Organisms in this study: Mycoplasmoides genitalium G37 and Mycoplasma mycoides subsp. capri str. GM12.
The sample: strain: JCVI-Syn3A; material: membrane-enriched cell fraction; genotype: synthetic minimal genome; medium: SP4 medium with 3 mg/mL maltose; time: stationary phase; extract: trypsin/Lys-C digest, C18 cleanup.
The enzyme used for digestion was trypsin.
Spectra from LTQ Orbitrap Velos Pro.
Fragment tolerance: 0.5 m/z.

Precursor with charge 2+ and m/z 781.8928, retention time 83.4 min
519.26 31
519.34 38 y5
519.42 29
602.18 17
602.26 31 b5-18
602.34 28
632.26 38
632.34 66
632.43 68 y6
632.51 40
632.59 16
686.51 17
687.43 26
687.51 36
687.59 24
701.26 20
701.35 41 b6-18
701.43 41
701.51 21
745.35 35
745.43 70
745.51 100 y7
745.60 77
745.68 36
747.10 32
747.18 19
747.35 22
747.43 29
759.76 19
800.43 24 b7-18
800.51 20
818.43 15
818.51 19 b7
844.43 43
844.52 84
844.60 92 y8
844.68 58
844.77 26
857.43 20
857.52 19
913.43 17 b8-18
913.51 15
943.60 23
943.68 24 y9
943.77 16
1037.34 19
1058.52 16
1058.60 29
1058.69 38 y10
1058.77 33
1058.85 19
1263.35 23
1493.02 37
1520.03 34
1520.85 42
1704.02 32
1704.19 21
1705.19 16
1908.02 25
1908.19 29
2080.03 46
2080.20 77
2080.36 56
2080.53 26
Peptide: ENNFDVVILDTAGR
Confidence: 0.90
Other contenders: none
Mods: none; Precursor error: -1.7 ppm; Intensity explained: 22%; Bonds covered: 6 of 13; Neutral mass: 1561.771 Da; Termini: one end was not made by the enzyme; Residues the ladder does not order: E1-F4, D10-R14